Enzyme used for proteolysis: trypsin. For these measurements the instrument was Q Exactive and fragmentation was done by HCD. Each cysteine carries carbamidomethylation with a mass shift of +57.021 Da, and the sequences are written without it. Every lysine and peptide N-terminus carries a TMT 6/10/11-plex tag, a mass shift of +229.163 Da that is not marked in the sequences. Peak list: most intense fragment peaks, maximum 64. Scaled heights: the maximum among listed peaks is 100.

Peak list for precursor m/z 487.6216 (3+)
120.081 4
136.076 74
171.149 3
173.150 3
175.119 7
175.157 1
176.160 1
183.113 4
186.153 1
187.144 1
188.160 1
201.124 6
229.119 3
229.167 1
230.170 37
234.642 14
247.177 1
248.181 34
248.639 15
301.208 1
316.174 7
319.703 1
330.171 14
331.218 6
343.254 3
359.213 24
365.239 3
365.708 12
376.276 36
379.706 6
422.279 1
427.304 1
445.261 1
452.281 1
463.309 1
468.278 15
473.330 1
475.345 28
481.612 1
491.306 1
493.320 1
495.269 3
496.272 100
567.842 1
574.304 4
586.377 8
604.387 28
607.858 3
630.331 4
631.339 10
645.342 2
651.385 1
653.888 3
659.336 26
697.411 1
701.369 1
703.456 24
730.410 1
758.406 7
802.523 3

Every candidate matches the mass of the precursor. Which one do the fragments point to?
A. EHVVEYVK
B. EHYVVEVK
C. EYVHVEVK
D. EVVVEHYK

Which one? B, EHYVVEVK.

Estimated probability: 0.99
Annotation:
  136.076 imm. Y
  201.124 int. VE-CO
  229.119 int. VE
  230.170 intact tag
  248.639 b2++
  330.171 b3++
  331.218 a1
  359.213 b1
  376.276 y1
  379.706 b4++
  468.278 a2
  475.345 y2
  496.272 b2
  586.377 y3-H2O
  604.387 y3
  631.339 a3
  659.336 b3
  703.456 y4
  730.410 a4
  758.406 b4
  802.523 y5